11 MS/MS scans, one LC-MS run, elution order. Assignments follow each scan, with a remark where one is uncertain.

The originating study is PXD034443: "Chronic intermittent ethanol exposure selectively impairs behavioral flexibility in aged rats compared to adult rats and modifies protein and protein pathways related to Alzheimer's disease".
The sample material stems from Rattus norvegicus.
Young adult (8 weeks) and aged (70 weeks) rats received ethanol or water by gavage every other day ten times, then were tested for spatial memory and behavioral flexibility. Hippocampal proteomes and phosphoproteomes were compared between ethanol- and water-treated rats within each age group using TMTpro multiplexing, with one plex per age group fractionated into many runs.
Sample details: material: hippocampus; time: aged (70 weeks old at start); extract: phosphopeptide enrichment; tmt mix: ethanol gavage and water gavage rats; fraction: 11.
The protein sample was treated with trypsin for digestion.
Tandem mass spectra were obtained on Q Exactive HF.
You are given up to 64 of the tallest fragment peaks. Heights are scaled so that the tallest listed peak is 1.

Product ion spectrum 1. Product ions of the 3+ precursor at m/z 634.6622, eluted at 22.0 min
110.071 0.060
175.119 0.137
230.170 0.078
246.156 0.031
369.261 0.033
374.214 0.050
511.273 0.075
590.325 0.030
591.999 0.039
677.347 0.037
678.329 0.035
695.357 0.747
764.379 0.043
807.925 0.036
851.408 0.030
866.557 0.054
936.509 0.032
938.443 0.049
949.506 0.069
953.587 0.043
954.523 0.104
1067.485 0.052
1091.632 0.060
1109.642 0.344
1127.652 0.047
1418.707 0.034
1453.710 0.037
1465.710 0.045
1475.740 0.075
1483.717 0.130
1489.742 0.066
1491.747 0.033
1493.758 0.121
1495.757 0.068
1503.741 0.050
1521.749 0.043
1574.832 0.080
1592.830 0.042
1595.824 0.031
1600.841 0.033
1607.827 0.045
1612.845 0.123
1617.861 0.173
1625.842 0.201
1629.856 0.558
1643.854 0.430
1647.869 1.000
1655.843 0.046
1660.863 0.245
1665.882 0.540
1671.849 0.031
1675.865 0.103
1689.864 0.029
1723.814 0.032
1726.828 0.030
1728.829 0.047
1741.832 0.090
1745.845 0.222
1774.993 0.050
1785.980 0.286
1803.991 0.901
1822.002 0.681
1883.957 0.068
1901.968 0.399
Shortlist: {"[TMTpro]-K[TMTpro]ESSS[Phospho]PSHQAR": "95%"}
Theoretical neutral mass: 1900.9653 Da
Precursor mass error: -0.3 ppm
Taxon: Rattus norvegicus
Observed mass: 1900.965 Da
Residues the ladder does not order: S4-S5, P6-S7
Fragment annotation:
175.119,y1 +R
246.156,y2 +A
374.214,y3 +Q
511.273,y4 +H
695.357,y6 +PS
369.261,b1(2+) +[TMTpro]-K[TMTpro]
866.557,b2 +E
953.587,b3 +S
677.347,y6-18
678.329,y6-17
764.379,y7-98
851.408,y8-98
938.443,y9-98
1067.485,y10-98
1109.642,b5-98
1901.968,prec
110.071,immonium H

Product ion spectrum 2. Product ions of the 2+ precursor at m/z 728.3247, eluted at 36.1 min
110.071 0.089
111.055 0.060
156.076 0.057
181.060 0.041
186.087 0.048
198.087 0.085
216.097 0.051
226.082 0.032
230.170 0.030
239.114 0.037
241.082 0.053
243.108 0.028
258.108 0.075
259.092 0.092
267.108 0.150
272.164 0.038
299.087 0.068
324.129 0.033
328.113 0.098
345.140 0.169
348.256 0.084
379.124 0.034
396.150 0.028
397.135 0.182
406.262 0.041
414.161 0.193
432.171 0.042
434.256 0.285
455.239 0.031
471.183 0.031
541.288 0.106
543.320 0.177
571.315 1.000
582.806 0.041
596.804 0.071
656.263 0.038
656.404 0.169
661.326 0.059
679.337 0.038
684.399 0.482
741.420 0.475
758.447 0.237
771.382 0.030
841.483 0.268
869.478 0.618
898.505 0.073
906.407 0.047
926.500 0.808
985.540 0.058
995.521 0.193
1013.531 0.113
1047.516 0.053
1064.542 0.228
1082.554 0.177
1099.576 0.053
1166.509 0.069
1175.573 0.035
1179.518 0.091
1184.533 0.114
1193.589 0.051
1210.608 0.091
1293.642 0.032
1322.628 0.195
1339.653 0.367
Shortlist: {"[TMTpro]-EHLGQGSS[Phospho]QE": "98%"}
Theoretical neutral mass: 1454.6363 Da
Precursor mass error: -1.0 ppm
Taxon: Rattus norvegicus
Observed mass: 1454.635 Da
Peptide ends: one end was not made by the enzyme
Residues the ladder does not order: S8-E10
Fragment annotation:
434.256,b1 +[TMTpro]-E
571.315,b2 +H
684.399,b3 +L
741.420,b4 +G
869.478,b5 +Q
926.500,b6 +G
1013.531,b7 +S
258.108,y2-18
259.092,y2-17
345.140,y3-98
432.171,y4-98
455.239,b6-17(2+)
995.521,b7-18
1082.554,b8-98
1210.608,b9-98
406.262,a1
543.320,a2
656.404,a3
841.483,a5
898.505,a6
985.540,a7
679.337,prec-98(2+)
186.087,internal GQ
243.108,internal GQG
110.071,immonium H

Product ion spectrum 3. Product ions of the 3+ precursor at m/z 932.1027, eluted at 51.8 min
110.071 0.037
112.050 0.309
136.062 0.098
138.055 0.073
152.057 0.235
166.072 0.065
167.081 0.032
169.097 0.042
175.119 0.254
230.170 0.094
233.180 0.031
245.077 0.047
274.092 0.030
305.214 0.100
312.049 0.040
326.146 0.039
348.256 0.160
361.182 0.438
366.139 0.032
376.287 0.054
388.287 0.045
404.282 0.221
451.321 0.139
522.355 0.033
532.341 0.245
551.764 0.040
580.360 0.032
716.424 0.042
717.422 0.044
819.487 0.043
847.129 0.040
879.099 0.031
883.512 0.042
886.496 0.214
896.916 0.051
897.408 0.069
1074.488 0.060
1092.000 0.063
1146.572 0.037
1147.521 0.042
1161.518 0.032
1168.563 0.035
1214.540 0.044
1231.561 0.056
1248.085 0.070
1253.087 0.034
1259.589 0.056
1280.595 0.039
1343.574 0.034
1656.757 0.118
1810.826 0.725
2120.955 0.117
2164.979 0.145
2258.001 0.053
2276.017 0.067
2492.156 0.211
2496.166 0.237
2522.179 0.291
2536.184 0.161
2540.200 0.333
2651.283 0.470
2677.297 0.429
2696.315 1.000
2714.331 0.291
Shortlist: {"[TMTpro]-VQPSTS[Phospho]PGPAQEEAGENRVDGER": "80%", "[TMTpro]-VQPST[Phospho]SPGPAQEEAGENRVDGER": "5%"}
Localization is not certain.
Taxon: Rattus norvegicus
Observed mass: 2793.286 Da
Fragment annotation (best match):
175.119,y1 +R
361.182,y3 +GE
551.764,y10(2+)
1231.561,y11 +E
1656.757,y15
1810.826,y17 +PG
404.282,b1 +[TMTpro]-V
532.341,b2 +Q
716.424,b4 +PS
1214.540,y11-17
1343.574,y12-17
896.916,y17-18(2+)
897.408,y17-17(2+)
2164.979,y21-98
886.496,b6-98
376.287,a1
305.214,cleaved tag

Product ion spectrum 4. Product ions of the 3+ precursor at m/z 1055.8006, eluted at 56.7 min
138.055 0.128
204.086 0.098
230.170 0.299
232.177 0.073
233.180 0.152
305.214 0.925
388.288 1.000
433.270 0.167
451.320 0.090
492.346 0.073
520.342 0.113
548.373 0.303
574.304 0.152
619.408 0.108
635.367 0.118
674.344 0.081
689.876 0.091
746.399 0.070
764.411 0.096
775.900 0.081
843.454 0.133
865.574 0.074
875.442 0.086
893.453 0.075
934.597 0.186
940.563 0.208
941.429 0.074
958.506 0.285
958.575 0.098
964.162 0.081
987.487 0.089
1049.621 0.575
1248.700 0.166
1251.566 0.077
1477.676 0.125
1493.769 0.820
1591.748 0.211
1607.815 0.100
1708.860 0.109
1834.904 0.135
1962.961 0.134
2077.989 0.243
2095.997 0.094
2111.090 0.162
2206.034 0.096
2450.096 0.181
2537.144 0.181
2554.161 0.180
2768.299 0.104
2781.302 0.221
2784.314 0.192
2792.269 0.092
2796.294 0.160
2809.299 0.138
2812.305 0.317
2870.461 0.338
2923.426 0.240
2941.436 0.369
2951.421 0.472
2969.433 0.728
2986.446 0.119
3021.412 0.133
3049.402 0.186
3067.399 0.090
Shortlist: unknown
Observed mass: 3164.380 Da

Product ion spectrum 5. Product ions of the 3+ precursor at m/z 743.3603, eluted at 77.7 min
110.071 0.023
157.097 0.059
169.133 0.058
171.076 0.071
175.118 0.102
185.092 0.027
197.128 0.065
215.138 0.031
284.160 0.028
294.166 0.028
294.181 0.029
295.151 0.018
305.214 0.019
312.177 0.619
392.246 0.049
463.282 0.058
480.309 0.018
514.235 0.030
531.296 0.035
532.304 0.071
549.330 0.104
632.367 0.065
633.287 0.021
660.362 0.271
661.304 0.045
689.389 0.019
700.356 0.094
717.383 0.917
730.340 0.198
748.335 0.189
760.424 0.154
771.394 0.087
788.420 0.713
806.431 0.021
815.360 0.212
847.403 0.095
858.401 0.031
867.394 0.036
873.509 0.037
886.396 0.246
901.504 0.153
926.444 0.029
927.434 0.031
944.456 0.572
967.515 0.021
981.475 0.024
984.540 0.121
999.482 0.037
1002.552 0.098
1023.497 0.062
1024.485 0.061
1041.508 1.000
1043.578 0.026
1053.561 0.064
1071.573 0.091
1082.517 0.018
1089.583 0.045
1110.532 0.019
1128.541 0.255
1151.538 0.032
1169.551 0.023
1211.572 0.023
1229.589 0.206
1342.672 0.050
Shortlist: {"[TMTpro]-SAS[Phospho]QGALTSPPVSFSN[Deamidated]HR": "90%"}
Theoretical neutral mass: 2227.0595 Da
Precursor mass error: -0.2 ppm
Taxon: Rattus norvegicus
Observed mass: 2227.059 Da
Residues the ladder does not order: S3-G5, S15-N16
Fragment annotation:
175.118,y1 +R
312.177,y2 +H
514.235,y4 +SN[Deamidated]
661.304,y5 +F
748.335,y6 +S
847.403,y7 +V
944.456,y8 +P
1041.508,y9 +P
1128.541,y10 +S
1229.589,y11 +T
1342.672,y12 +L
392.246,b1 +[TMTpro]-S
463.282,b2 +A
815.360,b5 +S[Phospho]QG
886.396,b6 +A
999.482,b7 +L
294.166,y2-18
295.151,y2-17
926.444,y8-18
927.434,y8-17
1023.497,y9-18
1024.485,y9-17
1110.532,y10-18
1211.572,y11-18
532.304,b3-98
660.362,b4-98
717.383,b5-98
788.420,b6-98
901.504,b7-98
981.475,b7-18
1002.552,b8-98
1082.517,b8-18
1089.583,b9-98
1169.551,b9-18
858.401,a6
157.097,internal SP-28
169.133,internal PV-28
185.092,internal SP
197.128,internal PV
215.138,internal LT
284.160,internal PVS
294.181,internal PPV
633.287,internal PVSFSN[Deamidated]
110.071,immonium H
305.214,cleaved tag

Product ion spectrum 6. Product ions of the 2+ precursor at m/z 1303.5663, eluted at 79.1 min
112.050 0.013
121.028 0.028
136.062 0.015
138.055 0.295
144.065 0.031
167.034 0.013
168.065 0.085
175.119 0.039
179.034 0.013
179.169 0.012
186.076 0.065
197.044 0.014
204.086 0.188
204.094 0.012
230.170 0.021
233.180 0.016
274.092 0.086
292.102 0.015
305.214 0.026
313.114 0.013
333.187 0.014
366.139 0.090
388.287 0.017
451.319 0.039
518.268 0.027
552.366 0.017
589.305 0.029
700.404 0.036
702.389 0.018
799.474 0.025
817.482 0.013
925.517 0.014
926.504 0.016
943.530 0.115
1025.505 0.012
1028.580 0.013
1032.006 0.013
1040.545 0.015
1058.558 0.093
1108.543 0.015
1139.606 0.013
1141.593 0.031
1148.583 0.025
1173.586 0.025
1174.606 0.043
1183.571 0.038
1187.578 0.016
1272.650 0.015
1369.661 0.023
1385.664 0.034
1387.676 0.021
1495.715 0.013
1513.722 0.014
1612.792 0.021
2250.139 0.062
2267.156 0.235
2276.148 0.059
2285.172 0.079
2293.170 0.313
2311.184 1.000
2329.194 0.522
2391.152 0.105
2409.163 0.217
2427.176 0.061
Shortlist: {"[TMTpro]-S[Phospho]RTS[Phospho]VQT[Phospho]EDDQLIAGQSAR": "55%", "[TMTpro]-S[Phospho]RT[Phospho]SVQT[Phospho]EDDQLIAGQSAR": "25%", "[TMTpro]-SRT[Phospho]S[Phospho]VQT[Phospho]EDDQLIAGQSAR": "10%"}
Localization is not certain.
Observed mass: 2605.118 Da
Fragment annotation (best match):
175.119,y1 +R
333.187,y3 +SA
518.268,y5 +GQ
589.305,y6 +A
702.389,y7 +I
943.530,y9 +QL
1058.558,y10 +D
1173.586,y11 +D
925.517,y9-18
926.504,y9-17
1040.545,y10-18
1385.664,y13-98
1513.722,y14-98
1612.792,y15-98
1025.505,b6-98
305.214,cleaved tag

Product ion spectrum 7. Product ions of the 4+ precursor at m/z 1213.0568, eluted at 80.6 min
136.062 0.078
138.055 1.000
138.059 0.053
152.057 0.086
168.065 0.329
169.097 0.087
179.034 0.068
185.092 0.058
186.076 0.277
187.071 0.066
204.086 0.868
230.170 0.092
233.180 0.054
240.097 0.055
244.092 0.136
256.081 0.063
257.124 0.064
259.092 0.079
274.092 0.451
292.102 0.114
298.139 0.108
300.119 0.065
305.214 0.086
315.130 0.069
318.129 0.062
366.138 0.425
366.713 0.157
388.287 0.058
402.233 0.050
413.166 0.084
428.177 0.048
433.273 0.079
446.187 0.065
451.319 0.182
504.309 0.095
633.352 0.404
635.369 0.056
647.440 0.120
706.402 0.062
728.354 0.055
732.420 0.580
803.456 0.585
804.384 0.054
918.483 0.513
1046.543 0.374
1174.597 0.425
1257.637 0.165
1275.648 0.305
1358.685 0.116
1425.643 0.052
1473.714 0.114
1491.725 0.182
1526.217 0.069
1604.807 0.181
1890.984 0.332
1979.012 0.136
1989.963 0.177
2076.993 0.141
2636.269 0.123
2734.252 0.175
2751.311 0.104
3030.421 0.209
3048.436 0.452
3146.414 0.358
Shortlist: {"[TMTpro]-QAEVADQQTTDLPAENGETENQSPAS[Phospho]EEEK[TMTpro]EAK[TMTpro]S[Phospho]D at M+1": "65%", "[TMTpro]-QAEVADQQTTDLPAENGETENQS[Phospho]PASEEEK[TMTpro]EAK[TMTpro]S[Phospho]D at M+1": "20%"}
Localization is not certain.
Taxon: Rattus norvegicus
Observed mass: 4848.198 Da (M+1 peak)
Fragment annotation (best match):
804.384,y4
433.273,b1 +[TMTpro]-Q
504.309,b2 +A
633.352,b3 +E
732.420,b4 +V
803.456,b5 +A
918.483,b6 +D
1046.543,b7 +Q
1174.597,b8 +Q
1275.648,b9 +T
1491.725,b11 +TD
1604.807,b12 +L
635.369,y3-98
706.402,y4-98
1989.963,y12-98
2076.993,y13-98
3146.414,y23-98
1257.637,b9-18
1358.685,b10-18
1473.714,b11-18
169.097,internal PA
185.092,internal SP
187.071,internal AD
244.092,internal DQ
257.124,internal QQ
259.092,internal EE
298.139,internal PAE
300.119,internal TTD-18
315.130,internal ADQ
318.129,internal TTD
446.187,internal QTTD
305.214,cleaved tag

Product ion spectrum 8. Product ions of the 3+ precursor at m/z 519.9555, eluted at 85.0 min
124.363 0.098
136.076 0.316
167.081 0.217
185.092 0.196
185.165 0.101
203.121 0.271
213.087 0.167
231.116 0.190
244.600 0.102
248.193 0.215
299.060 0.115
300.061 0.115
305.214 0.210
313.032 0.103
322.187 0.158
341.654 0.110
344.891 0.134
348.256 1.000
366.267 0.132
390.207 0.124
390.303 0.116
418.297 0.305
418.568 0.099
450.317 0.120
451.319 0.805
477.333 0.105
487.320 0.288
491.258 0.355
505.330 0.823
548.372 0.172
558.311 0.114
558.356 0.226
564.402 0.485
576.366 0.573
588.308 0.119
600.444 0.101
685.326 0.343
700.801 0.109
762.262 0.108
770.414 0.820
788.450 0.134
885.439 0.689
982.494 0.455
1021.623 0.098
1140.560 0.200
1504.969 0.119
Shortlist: {"[TMTpro]-LSAPDLS[Dehydrated]PTGTGR": "90%"}
Theoretical neutral mass: 1556.8483 Da
Precursor mass error: -2.3 ppm
Taxon: Rattus norvegicus
Observed mass: 1556.845 Da
Residues the ladder does not order: L6-S7, G10-R13
Fragment annotation:
390.207,y4
491.258,y5 +T
588.308,y6 +P
770.414,y8 +LS[Dehydrated]
885.439,y9 +D
982.494,y10 +P
1140.560,y12 +SA
418.297,b1 +[TMTpro]-L
505.330,b2 +S
576.366,b3 +A
788.450,b5 +PD
487.320,b2-18
558.356,b3-18
390.303,a1
477.333,a2
548.372,a3
167.081,internal S[Dehydrated]P
185.092,internal PD-28
213.087,internal PD
305.214,cleaved tag

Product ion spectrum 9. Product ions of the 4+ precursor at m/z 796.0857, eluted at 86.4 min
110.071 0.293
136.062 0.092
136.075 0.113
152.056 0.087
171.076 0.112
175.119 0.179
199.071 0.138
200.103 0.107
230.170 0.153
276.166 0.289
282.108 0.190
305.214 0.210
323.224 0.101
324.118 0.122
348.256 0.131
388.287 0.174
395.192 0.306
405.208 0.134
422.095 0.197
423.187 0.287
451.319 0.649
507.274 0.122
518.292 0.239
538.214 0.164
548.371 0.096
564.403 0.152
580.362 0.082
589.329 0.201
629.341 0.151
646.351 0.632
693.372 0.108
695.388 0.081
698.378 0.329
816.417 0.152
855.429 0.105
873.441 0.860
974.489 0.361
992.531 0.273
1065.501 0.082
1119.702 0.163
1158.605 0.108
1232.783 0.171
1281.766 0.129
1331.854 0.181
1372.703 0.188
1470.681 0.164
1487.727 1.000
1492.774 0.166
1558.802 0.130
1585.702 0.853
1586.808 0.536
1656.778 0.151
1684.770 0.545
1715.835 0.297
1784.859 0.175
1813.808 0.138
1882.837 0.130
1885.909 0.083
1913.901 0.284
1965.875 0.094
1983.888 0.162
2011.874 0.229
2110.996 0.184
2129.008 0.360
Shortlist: {"[TMTpro]-SDISERPS[Phospho]VDDVES[Phospho]ETGS[Phospho]TGALETR": "60%", "[TMTpro]-SDISERPS[Phospho]VDDVES[Phospho]ETGST[Phospho]GALETR": "30%"}
Localization is not certain.
Taxon: Rattus norvegicus
Observed mass: 3180.314 Da
Fragment annotation (best match):
175.119,y1 +R
276.166,y2 +T
405.208,y3 +E
518.292,y4 +L
589.329,y5 +A
646.351,y6 +G
507.274,b2 +[TMTpro]-SD
992.531,b6
1470.681,b10
1585.702,b11 +D
1684.770,b12 +V
1813.808,b13 +E
816.417,y8-98
873.441,y9-98
974.489,y10-98
1158.605,b8-98
629.341,b9-98(2+)
1372.703,b10-98
1487.727,b11-98
1586.808,b12-98
1715.835,b13-98
1882.837,b14-98
2011.874,b15-98
1656.778,a12
305.214,cleaved tag

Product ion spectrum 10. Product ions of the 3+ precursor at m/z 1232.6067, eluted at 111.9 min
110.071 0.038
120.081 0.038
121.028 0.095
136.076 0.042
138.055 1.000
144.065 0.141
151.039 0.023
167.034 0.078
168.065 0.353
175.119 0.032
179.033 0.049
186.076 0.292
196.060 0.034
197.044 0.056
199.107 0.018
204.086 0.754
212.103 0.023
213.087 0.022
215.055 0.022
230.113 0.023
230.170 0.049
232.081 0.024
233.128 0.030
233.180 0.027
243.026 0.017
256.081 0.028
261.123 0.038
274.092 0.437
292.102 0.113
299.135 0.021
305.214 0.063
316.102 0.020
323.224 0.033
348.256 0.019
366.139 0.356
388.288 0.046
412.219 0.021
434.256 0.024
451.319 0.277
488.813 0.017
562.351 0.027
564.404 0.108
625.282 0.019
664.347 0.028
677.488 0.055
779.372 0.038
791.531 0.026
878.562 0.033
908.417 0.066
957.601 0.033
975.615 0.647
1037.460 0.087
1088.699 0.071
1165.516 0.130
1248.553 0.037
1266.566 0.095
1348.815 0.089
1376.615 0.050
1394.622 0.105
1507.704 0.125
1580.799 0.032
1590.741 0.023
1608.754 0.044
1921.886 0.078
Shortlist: {"[TMTpro]-ETEN[Deamidated]EEQT[Phospho]QLTQNAVSC[Carbamidomethyl]PYLPSNLLK[TMTpro]": "90%"}
Theoretical neutral mass: 3694.7934 Da
Precursor mass error: +1.3 ppm
Taxon: Rattus norvegicus
Observed mass: 3694.798 Da
Residues the ladder does not order: T2-E3, T8-C17, P18-Y19
Fragment annotation:
451.319,y1 +K[TMTpro]
564.404,y2 +L
677.488,y3 +L
791.531,y4 +N
878.562,y5 +S
975.615,y6 +P
1088.699,y7 +L
1348.815,y9 +PY
434.256,b1 +[TMTpro]-E
664.347,b3 +TE
779.372,b4 +N[Deamidated]
908.417,b5 +E
1037.460,b6 +E
1165.516,b7 +Q
957.601,y6-18
1248.553,b8-98
1376.615,b9-98
1590.741,b11-98
299.135,internal PSN
412.219,internal LPSN
136.076,immonium Y
305.214,cleaved tag

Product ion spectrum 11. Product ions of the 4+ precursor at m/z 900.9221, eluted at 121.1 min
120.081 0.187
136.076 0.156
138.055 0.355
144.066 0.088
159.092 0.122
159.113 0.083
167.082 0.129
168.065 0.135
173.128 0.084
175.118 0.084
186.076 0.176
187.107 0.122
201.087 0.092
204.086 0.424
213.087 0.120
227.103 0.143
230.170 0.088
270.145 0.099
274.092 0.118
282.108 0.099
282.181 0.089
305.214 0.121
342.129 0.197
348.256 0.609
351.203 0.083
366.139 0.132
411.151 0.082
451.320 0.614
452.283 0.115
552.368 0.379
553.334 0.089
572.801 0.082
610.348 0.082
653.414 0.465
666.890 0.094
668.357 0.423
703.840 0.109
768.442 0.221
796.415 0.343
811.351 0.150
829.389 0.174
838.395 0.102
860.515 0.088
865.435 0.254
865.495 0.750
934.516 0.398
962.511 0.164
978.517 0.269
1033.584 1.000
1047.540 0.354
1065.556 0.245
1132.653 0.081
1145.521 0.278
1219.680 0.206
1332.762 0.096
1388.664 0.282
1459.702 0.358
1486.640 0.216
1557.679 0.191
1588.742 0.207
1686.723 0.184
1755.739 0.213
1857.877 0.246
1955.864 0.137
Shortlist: {"[TMTpro]-FTDQS[Phospho]LS[Phospho]PEDAESLSVLSVVS[Phospho]PDTTK[TMTpro]": "90%"}
Theoretical neutral mass: 3599.6471 Da
Precursor mass error: +3.4 ppm
Observed mass: 3599.659 Da
Residues the ladder does not order: S5-S21
Fragment annotation:
451.320,y1 +K[TMTpro]
552.368,y2 +T
653.414,y3 +T
768.442,y4 +D
865.495,y5 +P
452.283,b1 +[TMTpro]-F
553.334,b2 +T
668.357,b3 +D
796.415,b4 +Q
934.516,y6-98
1033.584,y7-98
1132.653,y8-98
1219.680,y9-98
610.348,y9-98(2+)
1332.762,y10-98
666.890,y10-98(2+)
865.435,b5-98
978.517,b6-98
1145.521,b7-98
1486.640,b10-98
1557.679,b11-98
1686.723,b12-98
159.113,internal SV-28
187.107,internal SV
201.087,internal AE
213.087,internal PD
227.103,internal PE
342.129,internal PED
366.139,internal VVS[Phospho]
120.081,immonium F
305.214,cleaved tag